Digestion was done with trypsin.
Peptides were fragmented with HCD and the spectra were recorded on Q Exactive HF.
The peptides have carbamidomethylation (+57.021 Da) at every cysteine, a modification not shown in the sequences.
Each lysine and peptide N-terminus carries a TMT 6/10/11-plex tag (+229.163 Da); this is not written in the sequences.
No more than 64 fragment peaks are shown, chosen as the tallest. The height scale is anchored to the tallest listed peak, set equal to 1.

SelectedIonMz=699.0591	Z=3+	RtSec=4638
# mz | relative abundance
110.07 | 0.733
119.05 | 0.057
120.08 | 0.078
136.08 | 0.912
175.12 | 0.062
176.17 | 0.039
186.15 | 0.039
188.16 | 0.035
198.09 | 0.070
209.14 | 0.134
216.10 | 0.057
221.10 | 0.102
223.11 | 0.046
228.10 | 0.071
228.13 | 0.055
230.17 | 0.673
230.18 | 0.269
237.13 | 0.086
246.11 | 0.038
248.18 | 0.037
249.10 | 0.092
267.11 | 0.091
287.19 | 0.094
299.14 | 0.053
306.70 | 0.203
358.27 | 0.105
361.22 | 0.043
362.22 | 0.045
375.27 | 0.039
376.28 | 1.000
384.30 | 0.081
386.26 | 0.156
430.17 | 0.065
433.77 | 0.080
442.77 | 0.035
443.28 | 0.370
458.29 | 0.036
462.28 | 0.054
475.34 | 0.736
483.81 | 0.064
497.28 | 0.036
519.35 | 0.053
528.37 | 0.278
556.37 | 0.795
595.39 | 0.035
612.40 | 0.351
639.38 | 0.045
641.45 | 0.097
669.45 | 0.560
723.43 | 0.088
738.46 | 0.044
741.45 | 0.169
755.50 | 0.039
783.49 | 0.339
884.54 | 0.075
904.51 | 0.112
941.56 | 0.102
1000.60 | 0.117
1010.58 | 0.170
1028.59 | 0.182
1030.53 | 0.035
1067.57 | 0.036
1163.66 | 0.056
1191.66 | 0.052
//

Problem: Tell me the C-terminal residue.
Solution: Lysine (K).

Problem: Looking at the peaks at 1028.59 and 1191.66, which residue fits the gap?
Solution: Spacing 163.07 -> tyrosine (Y), residue mass 163.06.

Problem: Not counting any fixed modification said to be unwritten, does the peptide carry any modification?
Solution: No modifications to list.

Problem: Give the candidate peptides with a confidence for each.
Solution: GVGLLNTGSYYEHVK
Posterior probability: 99%
Competing matches: -

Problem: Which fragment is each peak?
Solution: 110.07 (Imm-H), 136.08 (Imm-Y), 198.09 (int NT-H2O), 209.14 (int HV-CO), 216.10 (int NT), 228.10 (int TGS-H2O), 228.13 (int LN), 230.17 (whole tag), 237.13 (int HV), 246.11 (int TGS), 249.10 (int EH-H2O), 267.11 (int EH), 287.19 (b1), 306.70 (y3 2+), 358.27 (a2), 362.22 (y4-H2O 2+), 376.28 (y1), 386.26 (b2), 430.17 (int YEH), 443.28 (b3), 475.34 (y2), 528.37 (a4), 556.37 (b4), 612.40 (y3), 641.45 (a5), 669.45 (b5), 723.43 (y4-H2O), 741.45 (y4), 755.50 (a6), 783.49 (b6), 884.54 (b7), 904.51 (y5), 941.56 (b8), 1000.60 (a9), 1010.58 (b9-H2O), 1028.59 (b9), 1067.57 (y6), 1163.66 (a10), 1191.66 (b10)

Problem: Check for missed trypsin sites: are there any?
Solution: No site was missed.

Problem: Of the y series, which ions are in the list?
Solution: y1, y2, y3, y4, y5 and y6.

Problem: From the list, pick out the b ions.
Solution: b1, b2, b3, b4, b5, b6, b7, b8, b9 and b10.